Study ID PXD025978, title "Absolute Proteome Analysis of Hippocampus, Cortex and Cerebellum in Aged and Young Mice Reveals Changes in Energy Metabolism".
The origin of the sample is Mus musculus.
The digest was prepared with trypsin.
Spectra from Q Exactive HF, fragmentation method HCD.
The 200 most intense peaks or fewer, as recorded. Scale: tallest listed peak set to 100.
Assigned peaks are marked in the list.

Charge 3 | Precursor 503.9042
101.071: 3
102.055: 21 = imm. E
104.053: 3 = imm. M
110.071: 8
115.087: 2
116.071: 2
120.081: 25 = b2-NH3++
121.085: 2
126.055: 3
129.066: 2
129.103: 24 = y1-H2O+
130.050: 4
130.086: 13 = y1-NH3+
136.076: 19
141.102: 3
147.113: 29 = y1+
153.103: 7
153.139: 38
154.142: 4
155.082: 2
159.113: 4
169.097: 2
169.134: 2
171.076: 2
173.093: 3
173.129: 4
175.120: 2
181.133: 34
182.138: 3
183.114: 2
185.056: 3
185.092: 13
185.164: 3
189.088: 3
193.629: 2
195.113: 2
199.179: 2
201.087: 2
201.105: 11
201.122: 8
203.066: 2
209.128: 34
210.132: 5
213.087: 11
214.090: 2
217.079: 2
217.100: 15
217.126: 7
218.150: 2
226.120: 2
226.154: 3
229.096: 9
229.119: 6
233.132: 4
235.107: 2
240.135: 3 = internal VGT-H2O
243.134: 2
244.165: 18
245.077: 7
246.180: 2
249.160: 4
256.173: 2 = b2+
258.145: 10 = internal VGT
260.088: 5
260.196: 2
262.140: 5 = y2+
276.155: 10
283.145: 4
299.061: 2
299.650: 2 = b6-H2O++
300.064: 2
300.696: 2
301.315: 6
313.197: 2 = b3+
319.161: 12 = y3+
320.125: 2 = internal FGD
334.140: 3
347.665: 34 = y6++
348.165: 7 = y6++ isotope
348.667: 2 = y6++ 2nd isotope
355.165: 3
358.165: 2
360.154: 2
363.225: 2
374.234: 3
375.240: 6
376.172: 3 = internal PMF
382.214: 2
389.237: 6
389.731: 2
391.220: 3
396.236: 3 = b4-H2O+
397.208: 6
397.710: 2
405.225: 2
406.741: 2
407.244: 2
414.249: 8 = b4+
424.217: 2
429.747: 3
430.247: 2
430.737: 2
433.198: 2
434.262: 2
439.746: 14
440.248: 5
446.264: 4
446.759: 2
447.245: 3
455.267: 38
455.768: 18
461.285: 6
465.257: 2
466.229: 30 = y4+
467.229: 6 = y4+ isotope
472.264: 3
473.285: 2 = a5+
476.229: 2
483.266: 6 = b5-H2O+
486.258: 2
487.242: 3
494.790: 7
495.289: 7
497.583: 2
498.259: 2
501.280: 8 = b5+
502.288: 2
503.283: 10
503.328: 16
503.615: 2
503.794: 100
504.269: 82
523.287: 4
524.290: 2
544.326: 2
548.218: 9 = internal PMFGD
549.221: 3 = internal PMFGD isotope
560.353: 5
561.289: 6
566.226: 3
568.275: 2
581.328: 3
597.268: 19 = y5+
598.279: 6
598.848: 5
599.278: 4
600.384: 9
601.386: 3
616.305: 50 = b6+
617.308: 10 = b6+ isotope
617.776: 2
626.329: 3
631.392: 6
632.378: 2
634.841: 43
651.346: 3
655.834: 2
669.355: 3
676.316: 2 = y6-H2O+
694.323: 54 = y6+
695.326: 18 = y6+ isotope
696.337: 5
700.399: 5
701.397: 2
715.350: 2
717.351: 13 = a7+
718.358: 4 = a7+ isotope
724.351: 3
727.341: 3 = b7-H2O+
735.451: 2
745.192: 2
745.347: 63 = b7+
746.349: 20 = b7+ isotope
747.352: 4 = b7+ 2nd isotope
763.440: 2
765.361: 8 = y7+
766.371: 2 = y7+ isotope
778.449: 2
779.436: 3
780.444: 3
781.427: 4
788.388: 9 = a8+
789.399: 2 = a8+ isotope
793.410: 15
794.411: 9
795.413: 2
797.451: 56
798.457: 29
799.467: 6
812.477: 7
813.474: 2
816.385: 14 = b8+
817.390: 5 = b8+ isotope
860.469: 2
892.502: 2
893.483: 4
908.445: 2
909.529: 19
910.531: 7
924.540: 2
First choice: RVGTSDEAPMFGDK
Confidence: 0.99
Formula: C63H100N18O23S
Precursor error: -1.4 ppm
Share of listed intensity explained: 35%
Bonds covered: 12 of 13
Protein match: Peptidyl-prolyl cis-trans isomerase FKBP5 (Fkbp5, Q64378)
Organism: Mus musculus
Residues whose order the peaks leave open: R1-V2